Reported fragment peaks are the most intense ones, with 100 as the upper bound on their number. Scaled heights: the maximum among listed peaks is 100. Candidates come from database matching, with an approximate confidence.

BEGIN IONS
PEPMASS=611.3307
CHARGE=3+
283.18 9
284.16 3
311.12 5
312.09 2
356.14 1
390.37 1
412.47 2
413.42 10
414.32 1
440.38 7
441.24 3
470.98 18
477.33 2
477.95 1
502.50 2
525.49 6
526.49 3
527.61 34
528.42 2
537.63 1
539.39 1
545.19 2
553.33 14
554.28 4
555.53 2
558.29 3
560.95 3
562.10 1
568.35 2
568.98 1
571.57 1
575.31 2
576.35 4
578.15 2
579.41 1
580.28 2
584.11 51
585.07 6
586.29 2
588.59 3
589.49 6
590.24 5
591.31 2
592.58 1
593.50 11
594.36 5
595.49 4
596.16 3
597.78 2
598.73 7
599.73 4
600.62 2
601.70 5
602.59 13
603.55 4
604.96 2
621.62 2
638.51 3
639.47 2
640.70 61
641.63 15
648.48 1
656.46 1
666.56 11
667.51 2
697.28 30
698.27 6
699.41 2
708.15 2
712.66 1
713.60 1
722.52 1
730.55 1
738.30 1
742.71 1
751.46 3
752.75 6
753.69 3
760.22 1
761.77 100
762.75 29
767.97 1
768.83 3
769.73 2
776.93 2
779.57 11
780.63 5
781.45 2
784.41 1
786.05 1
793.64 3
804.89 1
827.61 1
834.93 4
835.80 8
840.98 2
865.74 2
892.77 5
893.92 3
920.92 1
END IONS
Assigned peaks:
m/z 413.42: y7 2+
m/z 470.98: y8 2+
m/z 527.61: y9 2+
m/z 584.11: y10 2+
m/z 640.70: y11 2+
m/z 697.28: y12 2+
m/z 761.77: y13 2+
m/z 440.38: b3
m/z 553.33: b4
m/z 666.56: b5
m/z 779.57: b6
m/z 892.77: b7
m/z 283.18: a2
m/z 441.24: b3 13C
m/z 554.28: b4 13C
m/z 667.51: b5 13C
m/z 780.63: b6 13C
m/z 893.92: b7 13C
Putative IDs:
1) YFEIILIDPMHTAIR [99%]
Modifications: none
Formula: C86H134N20O22S
Explained intensity: 59%
Bond coverage: 7 of 14
Residues whose order the peaks leave open: Y1-F2, P9-R15

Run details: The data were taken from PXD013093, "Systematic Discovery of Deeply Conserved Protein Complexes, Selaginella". The sample originates from Selaginella moellendorffii. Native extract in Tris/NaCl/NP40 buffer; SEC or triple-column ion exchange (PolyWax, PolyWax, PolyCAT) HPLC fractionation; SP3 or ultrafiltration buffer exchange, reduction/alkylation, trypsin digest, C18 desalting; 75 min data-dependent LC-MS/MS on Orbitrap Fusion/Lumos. Sample conditions: run type: fraction series; material: green tissue; extract: native protein extract, size exclusion chromatography; fraction: SEC fraction 04. Protein digestion was performed with trypsin. The peptides were measured on Orbitrap Fusion Lumos. Fragments were measured at unit resolution, so match them within 0.5 m/z.